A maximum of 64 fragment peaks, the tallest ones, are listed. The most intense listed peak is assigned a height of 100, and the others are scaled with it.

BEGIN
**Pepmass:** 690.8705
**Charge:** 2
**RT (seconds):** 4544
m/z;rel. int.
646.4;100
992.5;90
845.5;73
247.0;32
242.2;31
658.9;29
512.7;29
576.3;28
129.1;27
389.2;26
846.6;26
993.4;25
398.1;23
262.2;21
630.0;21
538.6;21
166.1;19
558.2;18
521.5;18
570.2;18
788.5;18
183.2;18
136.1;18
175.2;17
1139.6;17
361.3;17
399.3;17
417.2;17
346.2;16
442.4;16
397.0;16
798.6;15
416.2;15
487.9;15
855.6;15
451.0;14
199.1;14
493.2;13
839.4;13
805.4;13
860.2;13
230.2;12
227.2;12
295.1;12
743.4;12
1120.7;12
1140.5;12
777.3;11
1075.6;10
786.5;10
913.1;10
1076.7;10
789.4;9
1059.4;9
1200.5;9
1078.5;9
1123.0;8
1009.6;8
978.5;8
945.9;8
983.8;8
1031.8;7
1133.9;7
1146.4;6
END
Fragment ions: 175.2 is y1, 262.2 is y2, 361.3 is y3, 576.3 is y5, 788.5 is y7, 845.5 is y8, 992.5 is y9, 1139.6 is y10, 242.2 is b3, 389.2 is b4, 805.4 is b8, 646.4 is y12-H2O++, 789.4 is y7 M+1, 846.6 is y8 M+1, 993.4 is y9 M+1, 1140.5 is y10 M+1
Sequence: AAVM(ox)FGVINTVSR (near certain, 99%)
Modifications: oxidation on M4; Precursor error: +2.4 ppm; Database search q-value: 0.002; Stretches of unproven order: A1-V3, V7-I8, N9-T10

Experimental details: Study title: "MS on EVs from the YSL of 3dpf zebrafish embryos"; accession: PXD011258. The sample under study is from Danio rerio. Recorded for this sample: material: extracellular vesicles. The peptides result from digestion with trypsin. How were the spectra acquired? On LTQ Orbitrap, using HCD. Expect fragment mass errors of up to 0.5 m/z.